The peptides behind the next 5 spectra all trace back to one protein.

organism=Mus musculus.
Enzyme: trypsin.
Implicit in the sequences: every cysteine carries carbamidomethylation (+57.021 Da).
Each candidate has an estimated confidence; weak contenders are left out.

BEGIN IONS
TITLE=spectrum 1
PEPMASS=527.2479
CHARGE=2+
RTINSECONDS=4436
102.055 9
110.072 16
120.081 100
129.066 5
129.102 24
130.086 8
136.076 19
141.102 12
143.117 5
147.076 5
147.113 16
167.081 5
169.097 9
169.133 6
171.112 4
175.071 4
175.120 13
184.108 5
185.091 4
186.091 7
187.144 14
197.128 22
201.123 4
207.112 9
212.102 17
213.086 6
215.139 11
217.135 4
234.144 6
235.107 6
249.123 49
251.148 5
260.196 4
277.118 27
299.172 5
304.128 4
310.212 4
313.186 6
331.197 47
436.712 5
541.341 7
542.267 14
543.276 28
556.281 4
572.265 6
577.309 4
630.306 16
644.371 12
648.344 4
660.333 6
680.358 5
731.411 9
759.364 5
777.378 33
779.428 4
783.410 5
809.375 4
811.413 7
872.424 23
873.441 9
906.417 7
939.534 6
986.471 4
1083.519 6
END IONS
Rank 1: FEFSPDPSK, firm, 99%
Assigned peaks:
* 147.113 = y(1)
* 234.144 = y(2)
* 331.197 = y(3)
* 543.276 = y(5)
* 630.306 = y(6)
* 777.378 = y(7)
* 906.417 = y(8)
* 277.118 = b(2)
* 129.102 = y(1)-H2O
* 130.086 = y(1)-NH3
* 313.186 = y(3)-H2O
* 759.364 = y(7)-H2O
* 249.123 = a(2)
* 167.081 = internal-SP-H2O
* 185.091 = internal-SP
* 207.112 = internal-FS-CO
* 213.086 = internal-PD
* 235.107 = internal-FS
* 102.055 = imm(E)
* 120.081 = imm(F)

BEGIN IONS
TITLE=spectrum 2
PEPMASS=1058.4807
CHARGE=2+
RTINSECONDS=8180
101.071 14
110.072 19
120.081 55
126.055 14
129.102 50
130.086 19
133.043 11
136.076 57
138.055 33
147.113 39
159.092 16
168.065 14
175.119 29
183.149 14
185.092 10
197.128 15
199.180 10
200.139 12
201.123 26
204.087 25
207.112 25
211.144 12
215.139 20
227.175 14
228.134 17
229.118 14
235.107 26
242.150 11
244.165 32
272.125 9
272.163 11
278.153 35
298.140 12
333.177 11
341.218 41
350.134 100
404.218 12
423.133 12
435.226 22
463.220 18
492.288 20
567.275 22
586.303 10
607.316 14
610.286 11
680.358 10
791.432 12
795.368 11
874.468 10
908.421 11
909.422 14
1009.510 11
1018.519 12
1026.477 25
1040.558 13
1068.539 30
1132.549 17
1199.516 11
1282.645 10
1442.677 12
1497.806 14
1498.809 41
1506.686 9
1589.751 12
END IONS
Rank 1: SFDIFCDVGHM(+15.99)ALDTLMK, firm, 99%
Assigned peaks:
* 147.113 = y(1)
* 278.153 = y(2)
* 492.288 = y(4)
* 607.316 = y(5)
* 791.432 = y(7)
* 1132.549 = y(10)
* 1506.686 = y(13)
* 235.107 = b(2)
* 350.134 = b(3)
* 463.220 = b(4)
* 610.286 = b(5)
* 129.102 = y(1)-H2O
* 130.086 = y(1)-NH3
* 874.468 = y(8)-CH4SO
* 1282.645 = y(12)-CH4SO
* 1442.677 = y(13)-CH4SO
* 1589.751 = y(14)-CH4SO
* 207.112 = a(2)
* 435.226 = a(4)
* 1026.477 = precursor-CH4SO++
* 272.125 = internal-DVG
* 423.133 = internal-FCD
* 110.072 = imm(H)
* 120.081 = imm(F)
* 133.043 = imm(C(cam))

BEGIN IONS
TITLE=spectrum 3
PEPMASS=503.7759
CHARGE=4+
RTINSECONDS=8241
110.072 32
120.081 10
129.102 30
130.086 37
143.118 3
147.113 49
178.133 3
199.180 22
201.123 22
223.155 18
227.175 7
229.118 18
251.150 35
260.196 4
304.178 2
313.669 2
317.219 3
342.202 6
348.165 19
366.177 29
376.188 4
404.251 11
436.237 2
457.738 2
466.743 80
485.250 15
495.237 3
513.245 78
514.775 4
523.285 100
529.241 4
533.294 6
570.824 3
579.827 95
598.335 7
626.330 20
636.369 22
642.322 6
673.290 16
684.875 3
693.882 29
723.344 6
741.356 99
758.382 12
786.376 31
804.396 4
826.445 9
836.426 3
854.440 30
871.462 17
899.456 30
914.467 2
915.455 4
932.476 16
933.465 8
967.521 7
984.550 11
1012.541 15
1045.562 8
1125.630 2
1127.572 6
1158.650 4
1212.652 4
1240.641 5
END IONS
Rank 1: HLDFLDILLGARDESGIK, firm, 99%
Assigned peaks:
* 147.113 = y(1)
* 260.196 = y(2)
* 317.219 = y(3)
* 404.251 = y(4)
* 533.294 = y(5)
* 932.476 = y(9)
* 466.743 = y(9)++
* 1045.562 = y(10)
* 523.285 = y(10)++
* 1158.650 = y(11)
* 579.827 = y(11)++
* 636.369 = y(12)++
* 693.882 = y(13)++
* 251.150 = b(2)
* 366.177 = b(3)
* 513.245 = b(4)
* 626.330 = b(5)
* 313.669 = b(5)++
* 741.356 = b(6)
* 854.440 = b(7)
* 967.521 = b(8)
* 129.102 = y(1)-H2O
* 130.086 = y(1)-NH3
* 914.467 = y(9)-H2O
* 915.455 = y(9)-NH3
* 457.738 = y(9)-H2O++
* 514.775 = y(10)-NH3++
* 570.824 = y(11)-H2O++
* 684.875 = y(13)-H2O++
* 348.165 = b(3)-H2O
* 495.237 = b(4)-H2O
* 723.344 = b(6)-H2O
* 836.426 = b(7)-H2O
* 223.155 = a(2)
* 485.250 = a(4)
* 598.335 = a(5)
* 826.445 = a(7)
* 199.180 = internal-IL-CO
* 201.123 = internal-LD-CO
* 227.175 = internal-IL
* 229.118 = internal-LD
* 342.202 = internal-LDI
* 376.188 = internal-LDF
* 110.072 = imm(H)
* 120.081 = imm(F)

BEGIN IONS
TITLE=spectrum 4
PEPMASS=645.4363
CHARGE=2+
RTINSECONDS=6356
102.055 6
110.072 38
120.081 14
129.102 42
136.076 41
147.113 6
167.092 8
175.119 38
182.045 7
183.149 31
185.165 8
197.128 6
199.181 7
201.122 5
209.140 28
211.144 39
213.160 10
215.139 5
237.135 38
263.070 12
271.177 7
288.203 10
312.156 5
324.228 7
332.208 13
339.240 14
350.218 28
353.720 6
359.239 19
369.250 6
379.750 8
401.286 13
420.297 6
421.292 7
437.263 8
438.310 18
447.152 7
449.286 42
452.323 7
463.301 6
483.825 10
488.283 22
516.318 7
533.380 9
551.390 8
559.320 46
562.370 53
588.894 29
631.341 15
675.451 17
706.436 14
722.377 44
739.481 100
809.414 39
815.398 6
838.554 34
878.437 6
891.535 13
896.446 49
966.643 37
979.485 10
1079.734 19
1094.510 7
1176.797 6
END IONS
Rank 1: IPIKVPQLILR, firm, 99%
Assigned peaks:
* 175.119 = y(1)
* 288.203 = y(2)
* 401.286 = y(3)
* 739.481 = y(6)
* 838.554 = y(7)
* 966.643 = y(8)
* 483.825 = y(8)++
* 1079.734 = y(9)
* 588.894 = y(10)++
* 211.144 = b(2)
* 324.228 = b(3)
* 452.323 = b(4)
* 551.390 = b(5)
* 271.177 = y(2)-NH3
* 533.380 = b(5)-H2O
* 379.750 = b(7)-H2O++
* 183.149 = a(2)
* 339.240 = internal-PIK
* 438.310 = internal-PIKV
Probably co-isolated: HVLVILTDM(+15.99)SSYAEALR, 3+, precursor 645.34. Ions: b(2) 237.135, b(3) 350.218, y(3) 359.239, b(4) 449.286, y(4) 488.283, y(5) 559.320, b(5) 562.370, b(6) 675.451, y(7) 809.414, y(8) 896.446

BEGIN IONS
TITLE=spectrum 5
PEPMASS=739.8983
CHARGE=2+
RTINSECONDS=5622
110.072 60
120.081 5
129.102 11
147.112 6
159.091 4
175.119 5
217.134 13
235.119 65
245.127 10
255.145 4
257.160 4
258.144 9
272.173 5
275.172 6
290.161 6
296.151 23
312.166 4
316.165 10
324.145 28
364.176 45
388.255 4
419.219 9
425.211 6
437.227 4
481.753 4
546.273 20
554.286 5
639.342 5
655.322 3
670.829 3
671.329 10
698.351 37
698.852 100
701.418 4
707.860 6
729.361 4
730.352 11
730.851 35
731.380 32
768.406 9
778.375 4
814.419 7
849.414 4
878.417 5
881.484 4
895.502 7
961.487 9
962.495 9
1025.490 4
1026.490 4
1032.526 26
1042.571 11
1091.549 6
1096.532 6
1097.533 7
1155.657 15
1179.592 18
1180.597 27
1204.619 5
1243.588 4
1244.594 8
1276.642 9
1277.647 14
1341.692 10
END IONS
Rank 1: HWLFGHALEIQK, firm, 99%
Assigned peaks:
* 147.112 = y(1)
* 275.172 = y(2)
* 388.255 = y(3)
* 701.418 = y(6)
* 895.502 = y(8)
* 1042.571 = y(9)
* 1155.657 = y(10)
* 324.145 = b(2)
* 437.227 = b(3)
* 778.375 = b(6)
* 849.414 = b(7)
* 425.211 = b(7)++
* 962.495 = b(8)
* 481.753 = b(8)++
* 1091.549 = b(9)
* 546.273 = b(9)++
* 1204.619 = b(10)
* 129.102 = y(1)-H2O
* 257.160 = y(2)-H2O
* 258.144 = y(2)-NH3
* 419.219 = b(3)-H2O
* 296.151 = a(2)
* 731.380 = precursor-NH3++
* 110.072 = imm(H)
* 120.081 = imm(F)
* 159.091 = imm(W)

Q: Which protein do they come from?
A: Cytochrome P450 4B1 (Cyp4b1, Q64462).

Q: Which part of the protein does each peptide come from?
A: HWLFGHALEIQK (52-63), SFDIFCDVGHMALDTLMK (177-194), HLDFLDILLGARDESGIK (282-299), FEFSPDPSK (474-482), IPIKVPQLILR (483-493).

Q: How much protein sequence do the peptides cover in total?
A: They cover 68 of 511 residues (13%).